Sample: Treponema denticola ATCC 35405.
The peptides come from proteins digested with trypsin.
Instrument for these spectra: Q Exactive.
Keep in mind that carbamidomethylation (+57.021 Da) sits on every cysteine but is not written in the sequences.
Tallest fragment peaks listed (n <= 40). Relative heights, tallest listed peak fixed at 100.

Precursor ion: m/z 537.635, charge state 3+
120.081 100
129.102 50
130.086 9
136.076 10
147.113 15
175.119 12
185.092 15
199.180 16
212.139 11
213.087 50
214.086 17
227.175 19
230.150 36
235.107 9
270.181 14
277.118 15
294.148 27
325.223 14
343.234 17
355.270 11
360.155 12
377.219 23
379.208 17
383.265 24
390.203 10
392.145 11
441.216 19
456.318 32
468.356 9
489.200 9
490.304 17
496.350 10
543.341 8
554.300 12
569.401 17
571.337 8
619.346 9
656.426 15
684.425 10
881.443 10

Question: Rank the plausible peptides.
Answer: TKLLIPDFELFM[+15.9949]K (secure)

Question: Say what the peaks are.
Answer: [(120.081, "Imm-F"), (129.102, "y1-H2O"), (130.086, "y1-NH3"), (147.113, "y1"), (185.092, "int(PD-CO)"), (199.180, "int(LL-CO)"), (212.139, "b2-H2O"), (213.087, "int(PD)"), (227.175, "int(LL)"), (230.150, "b2"), (277.118, "y2-NH3"), (294.148, "y2"), (325.223, "b3-H2O"), (343.234, "b3"), (355.270, "int(KLL)"), (360.155, "int(PDF)"), (377.219, "y3-CH4SO"), (390.203, "int(FEL)"), (392.145, "int(DFE)"), (441.216, "y3"), (456.318, "b4"), (468.356, "int(KLLI)"), (489.200, "int(PDFE)"), (490.304, "y4-CH4SO"), (554.300, "y4"), (569.401, "b5"), (619.346, "y5-CH4SO"), (881.443, "y7-CH4SO")]

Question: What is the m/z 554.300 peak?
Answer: The identity of the m/z 554.300 peak is y4: the last 4 residues (LFMK), charge 1+.

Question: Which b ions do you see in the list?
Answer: b2, b3, b4 and b5.

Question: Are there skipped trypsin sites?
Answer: Missed cleavages: 1; C-terminal to K2.